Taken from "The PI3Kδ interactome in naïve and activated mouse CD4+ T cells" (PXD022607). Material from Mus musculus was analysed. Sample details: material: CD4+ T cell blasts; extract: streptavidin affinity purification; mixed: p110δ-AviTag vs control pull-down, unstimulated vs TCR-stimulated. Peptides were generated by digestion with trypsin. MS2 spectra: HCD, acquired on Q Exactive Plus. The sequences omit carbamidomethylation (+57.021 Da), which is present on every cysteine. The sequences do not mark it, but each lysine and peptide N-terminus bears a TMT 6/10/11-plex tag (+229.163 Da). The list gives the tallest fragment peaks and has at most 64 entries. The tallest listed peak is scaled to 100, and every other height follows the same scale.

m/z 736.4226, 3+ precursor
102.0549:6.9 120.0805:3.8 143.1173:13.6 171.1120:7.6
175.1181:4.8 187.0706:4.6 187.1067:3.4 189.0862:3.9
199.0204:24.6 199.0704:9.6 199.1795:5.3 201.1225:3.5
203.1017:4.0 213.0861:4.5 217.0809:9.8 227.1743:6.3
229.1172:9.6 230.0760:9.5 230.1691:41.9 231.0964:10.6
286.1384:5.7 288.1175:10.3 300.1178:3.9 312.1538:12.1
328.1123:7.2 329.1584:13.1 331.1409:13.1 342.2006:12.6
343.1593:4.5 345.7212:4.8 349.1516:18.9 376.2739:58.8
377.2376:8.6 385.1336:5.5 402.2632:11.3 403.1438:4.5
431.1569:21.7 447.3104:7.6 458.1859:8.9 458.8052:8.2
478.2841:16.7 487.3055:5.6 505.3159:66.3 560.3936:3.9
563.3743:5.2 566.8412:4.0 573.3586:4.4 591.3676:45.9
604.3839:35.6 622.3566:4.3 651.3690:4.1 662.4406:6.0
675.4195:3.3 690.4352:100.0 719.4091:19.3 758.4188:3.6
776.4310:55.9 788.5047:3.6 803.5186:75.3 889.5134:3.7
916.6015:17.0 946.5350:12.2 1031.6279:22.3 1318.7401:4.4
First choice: FTLVLLDTEGLGDVEK
Posterior probability: 0.99
Modified residues: only the fixed ones | Formula: C95[13C]8H169N19[15N]2O31 | Calculated monoisotopic mass: 2206.2502 Da | Error: -1.9 ppm | Matched intensity: 79% | Bond coverage: 14 of 15 | From protein: Guanylate-binding protein 7 (Gbp7, Q91Z40) | Position in protein: 91-106 | Measured neutral mass: 2206.246 Da | Residues whose order the peaks leave open: T8-E9
Peaks accounted for: 102.0549 is imm. E, 120.0805 is imm. F, 143.1173 is int(GL-CO), 171.1120 is int(GL), 187.0706 is int(EG), 189.0862 is int(DT-CO), 199.0704 is int(DT-H2O), 199.1795 is int(LL-CO), 201.1225 is int(LD-CO), 203.1017 is int(TE-CO), 213.0861 is int(TE-H2O), 217.0809 is int(DT), 227.1743 is int(LL), 229.1172 is int(LD), 230.1691 is intact tag, 231.0964 is int(TE), 286.1384 is int(LGD), 288.1175 is int(TEG), 342.2006 is int(LLD), 343.1593 is int(GLGD), 376.2739 is y1, 377.2376 is b1, 403.1438 is int(DTEG), 478.2841 is b2, 487.3055 is y2-H2O, 505.3159 is y2, 563.3743 is a3, 573.3586 is b3-H2O, 591.3676 is b3, 604.3839 is y3, 662.4406 is a4, 690.4352 is b4, 719.4091 is y4, 758.4188 is y5-H2O, 776.4310 is y5, 803.5186 is b5, 889.5134 is y6, 916.6015 is b6, 946.5350 is y7, 1031.6279 is b7, 1318.7401 is b10